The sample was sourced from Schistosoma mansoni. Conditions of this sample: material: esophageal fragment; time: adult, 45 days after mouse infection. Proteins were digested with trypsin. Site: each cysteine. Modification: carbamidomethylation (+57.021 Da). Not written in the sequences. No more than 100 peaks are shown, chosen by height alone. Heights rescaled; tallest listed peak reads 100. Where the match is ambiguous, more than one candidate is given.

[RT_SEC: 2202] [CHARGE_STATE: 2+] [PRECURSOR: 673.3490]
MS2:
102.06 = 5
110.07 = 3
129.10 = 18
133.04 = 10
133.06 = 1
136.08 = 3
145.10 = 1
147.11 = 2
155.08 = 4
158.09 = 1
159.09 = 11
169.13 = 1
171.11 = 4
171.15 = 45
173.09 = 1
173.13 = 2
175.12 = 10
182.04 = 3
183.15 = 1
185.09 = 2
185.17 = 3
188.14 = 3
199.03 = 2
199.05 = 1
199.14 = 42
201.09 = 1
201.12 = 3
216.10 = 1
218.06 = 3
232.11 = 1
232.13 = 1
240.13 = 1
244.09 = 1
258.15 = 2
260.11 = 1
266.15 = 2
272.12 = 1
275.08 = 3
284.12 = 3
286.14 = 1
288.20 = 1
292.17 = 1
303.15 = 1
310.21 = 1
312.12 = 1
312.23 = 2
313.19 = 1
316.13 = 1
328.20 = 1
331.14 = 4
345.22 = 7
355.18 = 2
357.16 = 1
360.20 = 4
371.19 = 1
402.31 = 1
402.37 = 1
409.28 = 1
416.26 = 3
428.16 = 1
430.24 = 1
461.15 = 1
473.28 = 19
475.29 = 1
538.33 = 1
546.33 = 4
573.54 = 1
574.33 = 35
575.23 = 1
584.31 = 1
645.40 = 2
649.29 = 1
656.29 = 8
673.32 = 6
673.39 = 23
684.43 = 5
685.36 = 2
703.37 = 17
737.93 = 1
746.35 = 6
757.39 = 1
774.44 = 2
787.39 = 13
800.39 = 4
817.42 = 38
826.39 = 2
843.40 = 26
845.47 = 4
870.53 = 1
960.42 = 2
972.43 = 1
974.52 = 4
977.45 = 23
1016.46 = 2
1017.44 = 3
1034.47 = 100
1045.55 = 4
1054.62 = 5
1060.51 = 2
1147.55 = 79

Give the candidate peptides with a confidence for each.
VVLGCNETGAGLR
Estimated confidence: near certain

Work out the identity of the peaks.
  102.06 immonium E
  133.04 immonium C(cam)
  158.09 y1-NH3
  171.11 internal LG
  171.15 a2
  175.12 y1
  199.14 b2
  216.10 internal NE-CO
  218.06 internal GC
  244.09 internal NE
  275.08 internal CN
  288.20 y2
  312.23 b3
  328.20 y3-NH3
  331.14 internal LGC
  345.22 y3
  416.26 y4
  461.15 internal GCNE
  473.28 y5
  574.33 y6
  685.36 y7-H2O
  703.37 y7
  800.39 y8-NH3
  817.42 y8
  960.42 y9-NH3
  977.45 y9
  1016.46 y10-H2O
  1017.44 y10-NH3
  1034.47 y10
  1147.55 y11

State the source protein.
Synaptotagmin (A0A3Q0KTW8), residues 391 to 403 (not unique: other genes encoding it, 1).